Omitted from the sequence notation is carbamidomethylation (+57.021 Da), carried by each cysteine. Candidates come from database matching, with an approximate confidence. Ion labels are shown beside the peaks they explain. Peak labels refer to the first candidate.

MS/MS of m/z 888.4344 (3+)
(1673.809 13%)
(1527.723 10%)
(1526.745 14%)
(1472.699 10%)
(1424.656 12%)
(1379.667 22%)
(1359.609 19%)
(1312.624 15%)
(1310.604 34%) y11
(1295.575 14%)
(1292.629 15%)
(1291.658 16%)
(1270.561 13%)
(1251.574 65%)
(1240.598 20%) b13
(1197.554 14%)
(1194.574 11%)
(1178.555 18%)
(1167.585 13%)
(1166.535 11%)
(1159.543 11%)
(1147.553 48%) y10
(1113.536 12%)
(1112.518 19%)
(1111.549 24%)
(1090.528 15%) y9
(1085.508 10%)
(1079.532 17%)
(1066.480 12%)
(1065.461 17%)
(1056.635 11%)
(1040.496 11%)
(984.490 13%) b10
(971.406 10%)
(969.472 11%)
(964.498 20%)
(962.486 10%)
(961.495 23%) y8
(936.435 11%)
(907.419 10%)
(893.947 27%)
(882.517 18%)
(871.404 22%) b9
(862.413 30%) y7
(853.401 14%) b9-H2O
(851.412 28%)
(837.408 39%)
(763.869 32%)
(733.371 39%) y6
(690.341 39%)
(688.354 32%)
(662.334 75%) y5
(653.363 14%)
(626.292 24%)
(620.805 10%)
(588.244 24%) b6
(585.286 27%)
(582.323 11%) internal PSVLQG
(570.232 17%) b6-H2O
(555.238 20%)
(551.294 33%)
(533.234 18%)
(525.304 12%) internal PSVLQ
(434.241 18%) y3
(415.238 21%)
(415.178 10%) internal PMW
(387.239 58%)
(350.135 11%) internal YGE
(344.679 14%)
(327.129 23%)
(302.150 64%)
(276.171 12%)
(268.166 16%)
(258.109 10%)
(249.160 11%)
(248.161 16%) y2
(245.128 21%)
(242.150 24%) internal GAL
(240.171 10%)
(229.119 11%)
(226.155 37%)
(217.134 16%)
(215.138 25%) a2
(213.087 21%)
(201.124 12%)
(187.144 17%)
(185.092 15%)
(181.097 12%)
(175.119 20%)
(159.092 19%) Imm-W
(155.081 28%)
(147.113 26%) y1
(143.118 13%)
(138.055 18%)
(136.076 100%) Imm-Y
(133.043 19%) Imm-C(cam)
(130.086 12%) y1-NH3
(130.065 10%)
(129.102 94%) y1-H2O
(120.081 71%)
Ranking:
1. ELGCGAPSVLQGALYGEVEAPMWTK (0.99)
Modified residues: only the fixed ones
Calculated monoisotopic mass: 2662.2771 Da
Error: +1.6 ppm
Matched intensity: 35%
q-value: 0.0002
Observed mass: 2662.281 Da
Stretches of unproven order: E1-A6, P7-V9, Q11-A13, P21-M22

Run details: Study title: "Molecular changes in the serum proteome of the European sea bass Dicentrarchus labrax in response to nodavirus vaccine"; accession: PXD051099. The sample material stems from Dicentrarchus labrax. Conditions of this sample: material: blood serum. Digestion: trypsin. Mass spectrometer: Orbitrap Exploris 480.